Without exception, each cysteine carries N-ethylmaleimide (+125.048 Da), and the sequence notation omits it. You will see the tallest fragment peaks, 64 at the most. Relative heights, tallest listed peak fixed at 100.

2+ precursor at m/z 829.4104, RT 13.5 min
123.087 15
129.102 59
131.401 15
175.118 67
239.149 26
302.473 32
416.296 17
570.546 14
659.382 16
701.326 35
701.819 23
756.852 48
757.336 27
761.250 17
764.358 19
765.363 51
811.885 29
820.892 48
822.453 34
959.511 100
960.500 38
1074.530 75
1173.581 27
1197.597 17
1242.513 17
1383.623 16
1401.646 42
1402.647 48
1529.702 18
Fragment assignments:
- 175.118: y1
- 416.296: y3
- 659.382: y5
- 822.453: y6
- 959.511: y7
- 1074.530: y8
- 1173.581: y9
- 1401.646: y10
- 701.326: y10(2+)
- 1529.702: y11
- 765.363: y11(2+)
- 1242.513: b9
- 1383.623: y10-H2O
- 756.852: y11-NH3(2+)
- 239.149: b2-H2O
- 820.892: precursor-NH3(2+)
- 1402.647: y10+i
Ranking: {"KQCVDHYNEIKR": 0.99}
Molecular formula: C71H112N22O22S
Mass error: +1.2 ppm
Share of listed intensity explained: 69%
Bonds covered: 9 of 11
Neutral mass: 1656.806 Da
Residues the ladder does not order: N8-E9, I10-K11

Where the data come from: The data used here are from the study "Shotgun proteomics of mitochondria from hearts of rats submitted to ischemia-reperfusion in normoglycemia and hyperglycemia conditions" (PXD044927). This sample is of Rattus norvegicus origin. Sample details: material: cardiac mitochondria; treatment: ex vivo ischemia-reperfusion; medium: hyperglycemic Krebs-Henseleit buffer. The proteins were cleaved with trypsin. The measurements were made on Q Exactive HF.